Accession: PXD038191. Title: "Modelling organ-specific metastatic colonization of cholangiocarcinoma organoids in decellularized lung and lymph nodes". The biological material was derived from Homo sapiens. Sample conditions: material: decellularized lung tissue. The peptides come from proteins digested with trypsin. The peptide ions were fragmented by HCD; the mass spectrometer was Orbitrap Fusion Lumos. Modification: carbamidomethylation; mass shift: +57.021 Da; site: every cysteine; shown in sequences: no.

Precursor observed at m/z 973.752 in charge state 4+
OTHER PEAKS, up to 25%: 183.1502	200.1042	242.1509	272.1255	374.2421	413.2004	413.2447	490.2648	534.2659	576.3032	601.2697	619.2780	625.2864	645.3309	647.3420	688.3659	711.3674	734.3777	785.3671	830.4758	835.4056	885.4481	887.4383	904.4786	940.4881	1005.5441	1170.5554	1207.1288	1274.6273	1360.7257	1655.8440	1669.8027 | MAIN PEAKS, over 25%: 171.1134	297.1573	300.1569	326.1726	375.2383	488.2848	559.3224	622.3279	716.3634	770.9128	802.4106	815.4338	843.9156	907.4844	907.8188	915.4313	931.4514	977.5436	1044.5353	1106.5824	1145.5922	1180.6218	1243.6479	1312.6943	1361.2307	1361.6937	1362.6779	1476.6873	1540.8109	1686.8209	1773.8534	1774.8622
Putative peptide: GVN(+0.98)VTM(+15.99)PAQPGTPPLSSTQLQIDPSLHEFQLVDLSR as its M+2 isotope
Confidence: very likely, 90%
Theoretical neutral mass: 3888.9568 Da
Bond coverage: 14 of 35
Source protein: Basement membrane-specific heparan sulfate proteoglycan core protein (HSPG2, P98160)
Peak labels: 375.2383 y3; 490.2648 y4; 830.4758 y7; 977.5436 y8; 1106.5824 y9; 1243.6479 y10; 622.3279 y10++; 1540.8109 y13; 770.9128 y13++; 1655.8440 y14; 1005.5441 y17++; 1207.1288 y21++; 1360.7257 y24++; 907.4844 y24+++; 272.1255 b3; 619.2780 b6; 915.4313 b9; 1170.5554 b12; 940.4881 y16-NH3++; 601.2697 b6-H2O; 887.4383 a9; 297.1573 int(PAQ); 326.1726 int(IDP); 907.8188 y24+++ isotope; 1361.2307 y24++ isotope